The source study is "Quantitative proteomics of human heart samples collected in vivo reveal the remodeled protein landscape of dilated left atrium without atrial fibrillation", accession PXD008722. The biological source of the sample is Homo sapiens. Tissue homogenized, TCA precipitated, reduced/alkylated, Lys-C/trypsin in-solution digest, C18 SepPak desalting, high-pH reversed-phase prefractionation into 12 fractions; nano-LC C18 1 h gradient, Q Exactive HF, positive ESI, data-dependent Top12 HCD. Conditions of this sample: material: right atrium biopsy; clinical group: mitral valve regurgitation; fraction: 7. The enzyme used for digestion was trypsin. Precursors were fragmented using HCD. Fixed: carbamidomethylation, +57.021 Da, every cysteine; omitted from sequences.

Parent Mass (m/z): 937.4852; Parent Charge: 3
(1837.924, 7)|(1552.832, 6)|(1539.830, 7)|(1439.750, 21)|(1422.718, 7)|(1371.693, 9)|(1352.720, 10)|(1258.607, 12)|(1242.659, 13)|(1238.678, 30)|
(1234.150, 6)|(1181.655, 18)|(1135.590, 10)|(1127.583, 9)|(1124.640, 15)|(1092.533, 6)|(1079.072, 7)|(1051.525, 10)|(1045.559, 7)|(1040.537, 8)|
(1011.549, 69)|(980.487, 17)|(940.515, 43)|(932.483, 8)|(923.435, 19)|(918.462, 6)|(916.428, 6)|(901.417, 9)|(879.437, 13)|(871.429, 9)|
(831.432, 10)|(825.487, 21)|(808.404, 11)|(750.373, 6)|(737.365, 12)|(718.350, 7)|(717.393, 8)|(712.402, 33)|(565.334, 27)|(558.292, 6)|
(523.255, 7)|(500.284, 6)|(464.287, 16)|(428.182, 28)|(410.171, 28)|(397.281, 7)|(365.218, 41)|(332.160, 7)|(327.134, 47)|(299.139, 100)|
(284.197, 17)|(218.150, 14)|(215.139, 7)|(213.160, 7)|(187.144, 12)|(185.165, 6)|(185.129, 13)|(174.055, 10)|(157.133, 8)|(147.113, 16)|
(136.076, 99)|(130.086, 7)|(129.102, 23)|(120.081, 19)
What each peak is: immonium F (120.081) | y1-H2O (129.102) | y1-NH3 (130.086) | immonium Y (136.076) | y1 (147.113) | LA-CO internal (157.133) | LA internal (185.129) | TL-CO internal (187.144) | TL internal (215.139) | y2 (218.150) | a2 (299.139) | b2 (327.134) | LW[+31.9898] internal (332.160) | y3 (365.218) | b3-H2O (410.171) | b3 (428.182) | y4 (464.287) | b4-H2O (523.255) | y5 (565.334) | y6 (712.402) | y7 (825.487) | y8 (940.515) | y9 (1011.549) | b9 (1040.537) | y10 (1124.640) | y21 2+ (1135.590) | y11 (1181.655) | y23-NH3 2+ (1234.150) | y12 (1238.678) | y23 2+ (1242.659) | b10 (1258.607) | y13 (1352.720) | b11 (1371.693) | y14-NH3 (1422.718) | y14 (1439.750) | y15 (1552.832)
Top candidate: YYTLNGSKLW[+31.9898]ISNGGLADIFTVFAK - 90%
Modifications: dioxidation on W10 | Elemental formula: C132H196N30O38 | Monoisotopic mass: 2809.4327 Da | Error: +0.4 ppm | Matched intensity: 77% | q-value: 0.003 | Organism: Homo sapiens | Observed mass: 2809.434 Da | Order not fixed by the main ion series: N5-L9